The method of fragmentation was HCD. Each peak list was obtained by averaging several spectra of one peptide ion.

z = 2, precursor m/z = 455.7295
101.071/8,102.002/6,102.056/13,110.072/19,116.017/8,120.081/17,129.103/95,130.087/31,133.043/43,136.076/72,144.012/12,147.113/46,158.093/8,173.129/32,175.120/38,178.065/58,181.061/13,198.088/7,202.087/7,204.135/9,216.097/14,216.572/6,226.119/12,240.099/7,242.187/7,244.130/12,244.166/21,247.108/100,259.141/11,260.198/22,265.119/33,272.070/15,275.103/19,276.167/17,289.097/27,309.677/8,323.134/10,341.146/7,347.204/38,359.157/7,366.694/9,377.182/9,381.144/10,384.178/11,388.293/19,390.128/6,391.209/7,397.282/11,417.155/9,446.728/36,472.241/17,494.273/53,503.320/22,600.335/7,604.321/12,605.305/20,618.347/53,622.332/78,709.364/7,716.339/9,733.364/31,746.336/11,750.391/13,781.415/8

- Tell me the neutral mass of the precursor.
  Computed: 909.444 Da. Method: (m/z − 1.00728) × 2.

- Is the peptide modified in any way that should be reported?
  Modifications to report: none.

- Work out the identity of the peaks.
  {"147.113": "y1 +K", "260.198": "y2 +L", "388.293": "y3 +K", "503.320": "y4 +D", "618.347": "y5 +D", "309.677": "y5²⁺", "781.415": "y6 +Y", "391.209": "y6²⁺", "129.103": "y1-H2O", "130.087": "y1-NH3", "242.187": "y2-H2O", "600.335": "y5-H2O", "275.103": "b2-H2O", "390.128": "b3-H2O", "746.336": "b6-H2O", "102.056": "a1", "265.119": "a2", "446.728": "p-H2O²⁺", "359.157": "int(DDK)", "472.241": "int(DDKL)", "136.076": "Imm-Y"}

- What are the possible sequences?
  1) EYDDKLK	0.99

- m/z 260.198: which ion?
  That peak, m/z 260.198, is y2: the last 2 residues (LK), charge 1+.

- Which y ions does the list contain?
  y1, y2, y3, y4, y5 and y6.